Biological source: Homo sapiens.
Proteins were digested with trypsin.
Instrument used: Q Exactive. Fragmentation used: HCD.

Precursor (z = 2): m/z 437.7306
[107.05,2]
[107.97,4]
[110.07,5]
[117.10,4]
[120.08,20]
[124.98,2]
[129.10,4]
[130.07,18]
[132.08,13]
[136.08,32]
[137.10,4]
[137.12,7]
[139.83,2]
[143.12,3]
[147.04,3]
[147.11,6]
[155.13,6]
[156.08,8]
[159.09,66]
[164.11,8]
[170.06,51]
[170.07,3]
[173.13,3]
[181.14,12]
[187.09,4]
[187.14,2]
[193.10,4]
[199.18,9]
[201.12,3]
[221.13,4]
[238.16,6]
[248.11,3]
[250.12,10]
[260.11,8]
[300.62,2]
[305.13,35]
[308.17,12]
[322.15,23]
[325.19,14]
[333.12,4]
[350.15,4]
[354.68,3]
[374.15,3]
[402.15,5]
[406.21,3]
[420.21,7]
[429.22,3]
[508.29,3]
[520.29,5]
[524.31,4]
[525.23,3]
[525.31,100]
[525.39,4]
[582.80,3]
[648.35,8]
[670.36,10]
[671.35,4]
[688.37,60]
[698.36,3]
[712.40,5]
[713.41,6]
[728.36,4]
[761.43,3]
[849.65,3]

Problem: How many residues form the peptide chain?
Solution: Residues: 7.

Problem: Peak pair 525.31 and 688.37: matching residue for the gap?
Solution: The residue matching the gap of 163.06 is tyrosine (Y), residue mass 163.06.

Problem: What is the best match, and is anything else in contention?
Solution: WYSLSGR(+6)
Reliability: firm
Alternative assignments: none

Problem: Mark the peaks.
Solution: 525.31 = y5, 159.09 = immonium W, 688.37 = y6, 136.08 = immonium Y, 322.15 = a2, 325.19 = y3, 181.14 = y1, 308.17 = y3-NH3, 670.36 = y6-H2O, 164.11 = y1-NH3, 238.16 = y2, 221.13 = y2-NH3, 350.15 = b2, 508.29 = y5-NH3, 201.12 = internal-SL, 429.22 = p-NH3(2+), 173.13 = internal-SL-CO

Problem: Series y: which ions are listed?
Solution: y1, y2, y3, y5 and y6.